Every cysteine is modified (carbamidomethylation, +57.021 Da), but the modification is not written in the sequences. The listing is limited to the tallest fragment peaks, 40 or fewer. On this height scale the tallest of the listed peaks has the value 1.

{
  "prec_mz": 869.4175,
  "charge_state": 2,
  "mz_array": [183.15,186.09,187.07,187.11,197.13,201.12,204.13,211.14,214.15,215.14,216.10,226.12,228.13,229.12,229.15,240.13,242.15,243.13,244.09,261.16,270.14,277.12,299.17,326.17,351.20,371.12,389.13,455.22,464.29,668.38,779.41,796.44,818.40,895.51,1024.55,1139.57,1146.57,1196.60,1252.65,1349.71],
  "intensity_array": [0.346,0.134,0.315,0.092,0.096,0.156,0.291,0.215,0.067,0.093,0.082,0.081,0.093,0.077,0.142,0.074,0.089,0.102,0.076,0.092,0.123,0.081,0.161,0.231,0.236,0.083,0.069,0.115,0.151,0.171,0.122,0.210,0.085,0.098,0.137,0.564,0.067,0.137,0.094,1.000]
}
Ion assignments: 183.15 is internal PI-CO, 186.09 is internal QG, 187.07 is b_2, 187.11 is y_2-NH3, 201.12 is internal ID-CO, 204.13 is y_2, 211.14 is internal PI, 228.13 is internal VQ, 229.12 is internal ID, 261.16 is internal FL, 326.17 is internal DPI, 351.20 is y_3, 371.12 is b_4-H2O, 389.13 is b_4, 464.29 is y_4, 668.38 is y_6, 779.41 is y_7-NH3, 796.44 is y_7, 895.51 is y_8, 1024.55 is y_9, 1139.57 is y_10, 1252.65 is y_11, 1349.71 is y_12
Best match: GESDPIDEVQGFLFGK (almost certain)
Mods: none
Molecular formula: C78H116N18O27
Theoretical neutral mass: 1736.8257 Da
Error: -3.0 ppm
Matched intensity: 75%
Cleavages seen: 11 of 15
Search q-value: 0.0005
From protein: UDP-glucose:glycoprotein glucosyltransferase 1 (Uggt1, Q6P5E4)
Location: 274-289
Organism: Mus musculus
Neutral mass: 1736.820 Da
Specificity: one end was not made by the enzyme
Order not shown by the fragments: G1-E2, S3-D4, G11-F12, G15-K16

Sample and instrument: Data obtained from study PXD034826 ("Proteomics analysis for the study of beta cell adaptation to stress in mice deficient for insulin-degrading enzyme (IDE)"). The sample is from Mus musculus. Recorded for this sample: strain: NOD; material: pancreatic islets. The protein sample was treated with trypsin for digestion. Data were collected on timsTOF. Fragment peaks have been charge-reduced to 1+ wherever their charge could be determined.